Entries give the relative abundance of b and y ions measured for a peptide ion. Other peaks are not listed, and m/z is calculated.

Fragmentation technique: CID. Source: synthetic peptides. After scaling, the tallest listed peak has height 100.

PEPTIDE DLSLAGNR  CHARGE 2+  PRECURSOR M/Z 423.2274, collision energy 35
mz = 175.119 | abundance = 5 | label = y(1) / mz = 209.114 | abundance = 1 | label = y(4)²⁺ / mz = 229.118 | abundance = 36 | label = b(2) / mz = 265.656 | abundance = 1 | label = y(5)²⁺ / mz = 289.162 | abundance = 3 | label = y(2) / mz = 309.172 | abundance = 7 | label = y(6)²⁺ / mz = 316.150 | abundance = 20 | label = b(3) / mz = 346.183 | abundance = 62 | label = y(3) / mz = 365.714 | abundance = 1 | label = y(7)²⁺ / mz = 417.220 | abundance = 54 | label = y(4) /
mz = 429.234 | abundance = 3 | label = b(4) / mz = 500.271 | abundance = 41 | label = b(5) / mz = 530.305 | abundance = 29 | label = y(5) / mz = 557.293 | abundance = 2 | label = b(6) / mz = 617.337 | abundance = 100 | label = y(6) / mz = 671.336 | abundance = 1 | label = b(7) / mz = 730.421 | abundance = 1 | label = y(7)

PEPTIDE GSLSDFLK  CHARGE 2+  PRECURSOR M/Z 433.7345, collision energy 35
mz = 145.061 | abundance = 12 | label = b(2) / mz = 147.113 | abundance = 6 | label = y(1) / mz = 258.145 | abundance = 7 | label = b(3) / mz = 260.197 | abundance = 3 | label = y(2) / mz = 305.166 | abundance = 1 | label = y(5)²⁺ / mz = 345.177 | abundance = 11 | label = b(4) / mz = 361.708 | abundance = 62 | label = y(6)²⁺ / mz = 405.224 | abundance = 5 | label = y(7)²⁺ / mz = 407.265 | abundance = 5 | label = y(3) / mz = 460.204 | abundance = 2 | label = b(5) /
mz = 522.292 | abundance = 20 | label = y(4) / mz = 607.272 | abundance = 2 | label = b(6) / mz = 609.324 | abundance = 100 | label = y(5) / mz = 720.356 | abundance = 15 | label = b(7) / mz = 722.408 | abundance = 70 | label = y(6)

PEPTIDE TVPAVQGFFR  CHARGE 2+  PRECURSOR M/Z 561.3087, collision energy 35
mz = 175.119 | abundance = 1 | label = y(1) / mz = 201.123 | abundance = 1 | label = b(2) / mz = 298.176 | abundance = 1 | label = b(3) / mz = 322.187 | abundance = 1 | label = y(2) / mz = 327.672 | abundance = 1 | label = y(5)²⁺ / mz = 369.213 | abundance = 1 | label = b(4) / mz = 377.206 | abundance = 1 | label = y(6)²⁺ / mz = 412.724 | abundance = 1 | label = y(7)²⁺ / mz = 461.251 | abundance = 100 | label = y(8)²⁺ / mz = 468.282 | abundance = 1 | label = b(5) /
mz = 469.256 | abundance = 1 | label = y(3) / mz = 510.785 | abundance = 1 | label = y(9)²⁺ / mz = 526.277 | abundance = 1 | label = y(4) / mz = 596.340 | abundance = 1 | label = b(6) / mz = 653.362 | abundance = 1 | label = b(7) / mz = 654.336 | abundance = 1 | label = y(5) / mz = 753.404 | abundance = 1 | label = y(6) / mz = 800.430 | abundance = 1 | label = b(8) / mz = 824.441 | abundance = 1 | label = y(7) / mz = 921.494 | abundance = 8 | label = y(8) /
mz = 947.499 | abundance = 1 | label = b(9)

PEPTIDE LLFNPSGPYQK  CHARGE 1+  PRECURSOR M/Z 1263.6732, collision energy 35
mz = 374.244 | abundance = 1 | label = b(3) / mz = 438.235 | abundance = 2 | label = y(3) / mz = 488.287 | abundance = 1 | label = b(4) / mz = 535.287 | abundance = 19 | label = y(4) / mz = 585.340 | abundance = 2 | label = b(5) / mz = 592.309 | abundance = 21 | label = y(5) / mz = 672.372 | abundance = 2 | label = b(6) / mz = 679.341 | abundance = 7 | label = y(6) / mz = 729.393 | abundance = 4 | label = b(7) / mz = 776.394 | abundance = 100 | label = y(7) /
mz = 826.446 | abundance = 1 | label = b(8) / mz = 890.437 | abundance = 27 | label = y(8) / mz = 989.509 | abundance = 5 | label = b(9) / mz = 1037.505 | abundance = 24 | label = y(9) / mz = 1117.568 | abundance = 13 | label = b(10) / mz = 1150.589 | abundance = 4 | label = y(10)

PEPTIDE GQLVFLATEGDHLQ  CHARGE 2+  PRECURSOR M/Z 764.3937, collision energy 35
mz = 260.160 | abundance = 3 | label = y(2) / mz = 299.171 | abundance = 19 | label = b(3) / mz = 397.219 | abundance = 8 | label = y(3) / mz = 398.240 | abundance = 27 | label = b(4) / mz = 400.183 | abundance = 1 | label = y(7)²⁺ / mz = 512.246 | abundance = 14 | label = y(4) / mz = 545.308 | abundance = 21 | label = b(5) / mz = 565.777 | abundance = 1 | label = y(10)²⁺ / mz = 569.268 | abundance = 69 | label = y(5) / mz = 615.312 | abundance = 3 | label = y(11)²⁺ /
mz = 634.817 | abundance = 19 | label = b(12)²⁺ / mz = 658.392 | abundance = 54 | label = b(6) / mz = 671.854 | abundance = 7 | label = y(12)²⁺ / mz = 691.359 | abundance = 30 | label = b(13)²⁺ / mz = 698.310 | abundance = 38 | label = y(6) / mz = 729.429 | abundance = 54 | label = b(7) / mz = 735.883 | abundance = 3 | label = y(13)²⁺ / mz = 799.358 | abundance = 85 | label = y(7) / mz = 830.477 | abundance = 29 | label = b(8) / mz = 870.395 | abundance = 89 | label = y(8) /
mz = 959.520 | abundance = 43 | label = b(9) / mz = 983.479 | abundance = 53 | label = y(9) / mz = 1016.541 | abundance = 14 | label = b(10) / mz = 1130.548 | abundance = 100 | label = y(10) / mz = 1131.568 | abundance = 45 | label = b(11) / mz = 1229.616 | abundance = 26 | label = y(11) / mz = 1268.627 | abundance = 12 | label = b(12) / mz = 1342.700 | abundance = 7 | label = y(12) / mz = 1381.711 | abundance = 40 | label = b(13)

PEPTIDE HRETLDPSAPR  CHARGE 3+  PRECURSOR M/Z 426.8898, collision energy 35
mz = 172.108 | abundance = 1 | label = y(3)²⁺ / mz = 175.119 | abundance = 1 | label = y(1) / mz = 212.109 | abundance = 1 | label = b(3)²⁺ / mz = 215.624 | abundance = 1 | label = y(4)²⁺ / mz = 262.632 | abundance = 2 | label = b(4)²⁺ / mz = 264.150 | abundance = 28 | label = y(5)²⁺ / mz = 272.172 | abundance = 2 | label = y(2) / mz = 294.167 | abundance = 1 | label = b(2) / mz = 319.174 | abundance = 4 | label = b(5)²⁺ / mz = 321.664 | abundance = 4 | label = y(6)²⁺ /
mz = 343.209 | abundance = 4 | label = y(3) / mz = 376.688 | abundance = 100 | label = b(6)²⁺ / mz = 428.730 | abundance = 1 | label = y(8)²⁺ / mz = 430.241 | abundance = 3 | label = y(4) / mz = 468.730 | abundance = 1 | label = b(8)²⁺ / mz = 493.251 | abundance = 1 | label = y(9)²⁺ / mz = 504.249 | abundance = 1 | label = b(9)²⁺ / mz = 524.258 | abundance = 1 | label = b(4) / mz = 527.294 | abundance = 59 | label = y(5) / mz = 552.775 | abundance = 1 | label = b(10)²⁺ /
mz = 571.302 | abundance = 1 | label = y(10)²⁺ / mz = 637.342 | abundance = 5 | label = b(5) / mz = 642.321 | abundance = 3 | label = y(6) / mz = 752.369 | abundance = 12 | label = b(6) / mz = 755.405 | abundance = 1 | label = y(7) / mz = 849.421 | abundance = 1 | label = b(7) / mz = 856.452 | abundance = 1 | label = y(8) / mz = 985.495 | abundance = 1 | label = y(9) / mz = 1007.490 | abundance = 1 | label = b(9)

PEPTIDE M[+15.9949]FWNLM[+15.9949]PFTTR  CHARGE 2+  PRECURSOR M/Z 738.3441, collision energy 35
mz = 276.167 | abundance = 2 | label = y(2) / mz = 295.111 | abundance = 1 | label = b(2) / mz = 311.171 | abundance = 1 | label = y(5)²⁺ / mz = 377.214 | abundance = 4 | label = y(3) / mz = 384.689 | abundance = 1 | label = y(6)²⁺ / mz = 441.231 | abundance = 1 | label = y(7)²⁺ / mz = 481.190 | abundance = 1 | label = b(3) / mz = 498.253 | abundance = 1 | label = y(8)²⁺ / mz = 524.283 | abundance = 2 | label = y(4) / mz = 591.292 | abundance = 1 | label = y(9)²⁺ /
mz = 595.233 | abundance = 1 | label = b(4) / mz = 621.336 | abundance = 100 | label = y(5) / mz = 708.317 | abundance = 5 | label = b(5) / mz = 768.371 | abundance = 1 | label = y(6) / mz = 855.353 | abundance = 25 | label = b(6) / mz = 881.455 | abundance = 1 | label = y(7) / mz = 952.406 | abundance = 1 | label = b(7) / mz = 995.498 | abundance = 1 | label = y(8) / mz = 1099.474 | abundance = 2 | label = b(8) / mz = 1181.577 | abundance = 1 | label = y(9) /
mz = 1200.522 | abundance = 2 | label = b(9) / mz = 1301.569 | abundance = 2 | label = b(10) / mz = 1328.646 | abundance = 1 | label = y(10)

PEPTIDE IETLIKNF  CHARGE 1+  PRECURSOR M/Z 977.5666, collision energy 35
mz = 280.129 | abundance = 2 | label = y(2) / mz = 344.182 | abundance = 14 | label = b(3) / mz = 408.224 | abundance = 43 | label = y(3) / mz = 457.266 | abundance = 44 | label = b(4) / mz = 521.308 | abundance = 20 | label = y(4) / mz = 570.350 | abundance = 63 | label = b(5) / mz = 634.392 | abundance = 8 | label = y(5) / mz = 698.445 | abundance = 15 | label = b(6) / mz = 735.440 | abundance = 34 | label = y(6) / mz = 812.488 | abundance = 100 | label = b(7) /
mz = 864.483 | abundance = 3 | label = y(7)

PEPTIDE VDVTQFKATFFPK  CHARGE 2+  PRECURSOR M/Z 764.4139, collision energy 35
mz = 215.103 | abundance = 1 | label = b(2) / mz = 244.166 | abundance = 13 | label = y(2) / mz = 314.171 | abundance = 2 | label = b(3) / mz = 391.234 | abundance = 14 | label = y(3) / mz = 415.219 | abundance = 4 | label = b(4) / mz = 419.745 | abundance = 1 | label = y(7)²⁺ / mz = 445.243 | abundance = 2 | label = b(8)²⁺ / mz = 493.279 | abundance = 2 | label = y(8)²⁺ / mz = 538.302 | abundance = 5 | label = y(4) / mz = 543.277 | abundance = 5 | label = b(5) /
mz = 557.308 | abundance = 7 | label = y(9)²⁺ / mz = 569.301 | abundance = 1 | label = b(10)²⁺ / mz = 607.832 | abundance = 15 | label = y(10)²⁺ / mz = 639.350 | abundance = 13 | label = y(5) / mz = 642.835 | abundance = 4 | label = b(11)²⁺ / mz = 657.366 | abundance = 100 | label = y(11)²⁺ / mz = 690.346 | abundance = 10 | label = b(6) / mz = 691.361 | abundance = 6 | label = b(12)²⁺ / mz = 710.387 | abundance = 32 | label = y(6) / mz = 714.880 | abundance = 15 | label = y(12)²⁺ /
mz = 818.441 | abundance = 1 | label = b(7) / mz = 838.482 | abundance = 21 | label = y(7) / mz = 889.478 | abundance = 7 | label = b(8) / mz = 985.551 | abundance = 30 | label = y(8) / mz = 990.525 | abundance = 3 | label = b(9) / mz = 1113.609 | abundance = 11 | label = y(9) / mz = 1137.594 | abundance = 9 | label = b(10) / mz = 1214.657 | abundance = 8 | label = y(10) / mz = 1284.662 | abundance = 21 | label = b(11) / mz = 1313.725 | abundance = 2 | label = y(11) /
mz = 1381.715 | abundance = 1 | label = b(12) / mz = 1428.752 | abundance = 1 | label = y(12)

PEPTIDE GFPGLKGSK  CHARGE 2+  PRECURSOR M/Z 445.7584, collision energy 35
mz = 147.113 | abundance = 1 | label = y(1) / mz = 205.097 | abundance = 4 | label = b(2) / mz = 234.145 | abundance = 1 | label = y(2) / mz = 291.166 | abundance = 1 | label = y(3) / mz = 295.187 | abundance = 1 | label = y(6)²⁺ / mz = 302.150 | abundance = 1 | label = b(3) / mz = 343.713 | abundance = 100 | label = y(7)²⁺ / mz = 359.171 | abundance = 1 | label = b(4) / mz = 417.248 | abundance = 1 | label = y(8)²⁺ / mz = 419.261 | abundance = 1 | label = y(4) /
mz = 472.255 | abundance = 1 | label = b(5) / mz = 532.345 | abundance = 1 | label = y(5) / mz = 589.367 | abundance = 3 | label = y(6) / mz = 600.350 | abundance = 1 | label = b(6) / mz = 657.372 | abundance = 1 | label = b(7) / mz = 686.420 | abundance = 22 | label = y(7) / mz = 744.404 | abundance = 1 | label = b(8)

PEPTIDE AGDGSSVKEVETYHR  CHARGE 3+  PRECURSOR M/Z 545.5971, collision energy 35
mz = 175.119 | abundance = 7 | label = y(1) / mz = 238.124 | abundance = 3 | label = y(3)²⁺ / mz = 244.093 | abundance = 11 | label = b(3) / mz = 288.648 | abundance = 9 | label = y(4)²⁺ / mz = 301.114 | abundance = 6 | label = b(4) / mz = 312.178 | abundance = 12 | label = y(2) / mz = 353.169 | abundance = 9 | label = y(5)²⁺ / mz = 388.146 | abundance = 6 | label = b(5) / mz = 402.704 | abundance = 17 | label = y(6)²⁺ / mz = 416.196 | abundance = 9 | label = b(9)²⁺ /
mz = 467.225 | abundance = 10 | label = y(7)²⁺ / mz = 475.178 | abundance = 23 | label = b(6) / mz = 475.241 | abundance = 23 | label = y(3) / mz = 530.251 | abundance = 30 | label = b(11)²⁺ / mz = 531.272 | abundance = 29 | label = y(8)²⁺ / mz = 574.247 | abundance = 6 | label = b(7) / mz = 576.289 | abundance = 41 | label = y(4) / mz = 580.775 | abundance = 17 | label = b(12)²⁺ / mz = 580.807 | abundance = 17 | label = y(9)²⁺ / mz = 624.323 | abundance = 42 | label = y(10)²⁺ /
mz = 662.307 | abundance = 3 | label = b(13)²⁺ / mz = 667.839 | abundance = 31 | label = y(11)²⁺ / mz = 696.349 | abundance = 76 | label = y(12)²⁺ / mz = 702.342 | abundance = 4 | label = b(8) / mz = 705.331 | abundance = 42 | label = y(5) / mz = 730.836 | abundance = 10 | label = b(14)²⁺ / mz = 753.863 | abundance = 100 | label = y(13)²⁺ / mz = 782.374 | abundance = 51 | label = y(14)²⁺ / mz = 804.400 | abundance = 7 | label = y(6) / mz = 831.384 | abundance = 19 | label = b(9) /
mz = 930.453 | abundance = 7 | label = b(10) / mz = 933.442 | abundance = 4 | label = y(7) / mz = 1059.495 | abundance = 4 | label = b(11) / mz = 1061.537 | abundance = 1 | label = y(8) / mz = 1160.543 | abundance = 1 | label = b(12) / mz = 1160.606 | abundance = 1 | label = y(9) / mz = 1323.606 | abundance = 1 | label = b(13)

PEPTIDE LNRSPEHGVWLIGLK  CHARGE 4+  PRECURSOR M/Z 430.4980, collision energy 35
mz = 147.113 | abundance = 4 | label = y(1) / mz = 159.113 | abundance = 1 | label = y(3)²⁺ / mz = 215.655 | abundance = 8 | label = y(4)²⁺ / mz = 228.134 | abundance = 1 | label = b(2) / mz = 236.137 | abundance = 1 | label = b(4)²⁺ / mz = 260.197 | abundance = 4 | label = y(2) / mz = 272.197 | abundance = 2 | label = y(5)²⁺ / mz = 278.812 | abundance = 1 | label = b(7)³⁺ / mz = 297.819 | abundance = 1 | label = b(8)³⁺ / mz = 317.218 | abundance = 48 | label = y(3) /
mz = 330.842 | abundance = 1 | label = b(9)³⁺ / mz = 341.543 | abundance = 1 | label = y(9)³⁺ / mz = 349.185 | abundance = 1 | label = b(6)²⁺ / mz = 365.237 | abundance = 4 | label = y(6)²⁺ / mz = 392.868 | abundance = 11 | label = b(10)³⁺ / mz = 414.771 | abundance = 1 | label = y(7)²⁺ / mz = 416.908 | abundance = 1 | label = y(11)³⁺ / mz = 417.714 | abundance = 1 | label = b(7)²⁺ / mz = 430.302 | abundance = 1 | label = y(4) / mz = 443.281 | abundance = 1 | label = y(8)²⁺ /
mz = 446.225 | abundance = 1 | label = b(8)²⁺ / mz = 471.267 | abundance = 1 | label = b(4) / mz = 487.265 | abundance = 1 | label = b(13)³⁺ / mz = 495.759 | abundance = 9 | label = b(9)²⁺ / mz = 497.953 | abundance = 2 | label = y(13)³⁺ / mz = 511.811 | abundance = 1 | label = y(9)²⁺ / mz = 535.967 | abundance = 6 | label = y(14)³⁺ / mz = 543.386 | abundance = 5 | label = y(5) / mz = 576.332 | abundance = 1 | label = y(10)²⁺ / mz = 588.799 | abundance = 42 | label = b(10)²⁺ /
mz = 624.859 | abundance = 2 | label = y(11)²⁺ / mz = 645.341 | abundance = 100 | label = b(11)²⁺ / mz = 668.375 | abundance = 1 | label = y(12)²⁺ / mz = 697.363 | abundance = 1 | label = b(6) / mz = 701.883 | abundance = 1 | label = b(12)²⁺ / mz = 729.466 | abundance = 2 | label = y(6) / mz = 730.394 | abundance = 2 | label = b(13)²⁺ / mz = 746.425 | abundance = 1 | label = y(13)²⁺ / mz = 828.534 | abundance = 1 | label = y(7) / mz = 834.422 | abundance = 1 | label = b(7) /
mz = 990.512 | abundance = 1 | label = b(9)

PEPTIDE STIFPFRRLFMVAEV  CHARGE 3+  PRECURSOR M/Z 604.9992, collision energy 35
mz = 189.087 | abundance = 1 | label = b(2) / mz = 247.129 | abundance = 1 | label = y(2) / mz = 302.171 | abundance = 1 | label = b(3) / mz = 318.166 | abundance = 1 | label = y(3) / mz = 417.234 | abundance = 1 | label = y(4) / mz = 425.235 | abundance = 1 | label = b(7)²⁺ / mz = 449.239 | abundance = 1 | label = b(4) / mz = 482.768 | abundance = 1 | label = y(8)²⁺ / mz = 503.285 | abundance = 1 | label = b(8)²⁺ / mz = 546.292 | abundance = 3 | label = b(5) /
mz = 548.275 | abundance = 2 | label = y(5) / mz = 560.818 | abundance = 3 | label = y(9)²⁺ / mz = 633.361 | abundance = 1 | label = b(10)²⁺ / mz = 634.353 | abundance = 1 | label = y(10)²⁺ / mz = 682.879 | abundance = 3 | label = y(11)²⁺ / mz = 693.361 | abundance = 1 | label = b(6) / mz = 695.343 | abundance = 1 | label = y(6) / mz = 698.882 | abundance = 3 | label = b(11)²⁺ / mz = 748.416 | abundance = 10 | label = b(12)²⁺ / mz = 756.413 | abundance = 10 | label = y(12)²⁺ /
mz = 783.934 | abundance = 24 | label = b(13)²⁺ / mz = 808.427 | abundance = 1 | label = y(7) / mz = 812.955 | abundance = 20 | label = y(13)²⁺ / mz = 848.456 | abundance = 100 | label = b(14)²⁺ / mz = 849.462 | abundance = 39 | label = b(7) / mz = 863.479 | abundance = 1 | label = y(14)²⁺ / mz = 964.528 | abundance = 1 | label = y(8) / mz = 1005.563 | abundance = 1 | label = b(8)